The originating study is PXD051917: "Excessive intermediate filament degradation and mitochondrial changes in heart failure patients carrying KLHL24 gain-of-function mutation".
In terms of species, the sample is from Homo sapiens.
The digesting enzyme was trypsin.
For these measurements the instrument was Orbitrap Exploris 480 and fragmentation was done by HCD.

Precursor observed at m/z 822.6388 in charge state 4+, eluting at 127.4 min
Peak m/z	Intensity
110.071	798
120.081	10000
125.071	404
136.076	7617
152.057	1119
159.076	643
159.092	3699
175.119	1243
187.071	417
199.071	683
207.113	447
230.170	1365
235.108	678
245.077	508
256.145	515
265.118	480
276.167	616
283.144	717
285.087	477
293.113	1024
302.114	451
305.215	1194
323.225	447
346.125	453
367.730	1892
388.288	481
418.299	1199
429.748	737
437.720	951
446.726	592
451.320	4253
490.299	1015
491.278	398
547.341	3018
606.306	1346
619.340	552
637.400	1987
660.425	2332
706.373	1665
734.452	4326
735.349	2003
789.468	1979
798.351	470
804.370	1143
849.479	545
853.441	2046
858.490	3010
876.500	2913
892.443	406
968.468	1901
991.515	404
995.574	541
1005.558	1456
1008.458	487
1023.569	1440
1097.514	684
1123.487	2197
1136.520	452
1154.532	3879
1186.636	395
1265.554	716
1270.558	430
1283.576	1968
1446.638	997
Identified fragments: 451.320 = y1 +K[+304.2071], 637.400 = y2 +W, 734.452 = y3 +P, 367.730 = y3^2, 849.479 = y4 +D, 491.278 = b2 +[+304.2071]-GE, 606.306 = b3 +D, 735.349 = b4 +E, 1008.458 = b6 +SW, 1123.487 = b7 +D, 1270.558 = b8 +F, 804.370 = b5-H2O, 159.076 = int. GT, 187.071 = int. DA, 245.077 = int. ED, 302.114 = int. WD, 346.125 = int. TED, 120.081 = imm. F, 136.076 = imm. Y, 159.092 = imm. W, 305.215 = tag ion
Peptide: [+304.2071]-GEDESWDFGTGAGFYVDATEDPWK[+304.2071]
Reliability: 90%
Calculated monoisotopic mass: 3286.5228 Da
Share of listed intensity explained: 48%
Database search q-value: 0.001
Protein match: S-formylglutathione hydrolase (ESD, P10768)
Protein's organism: Homo sapiens
Observed mass: 3286.526 Da
Order not fixed by the main ion series: G1-E2, S5-W6, G9-E20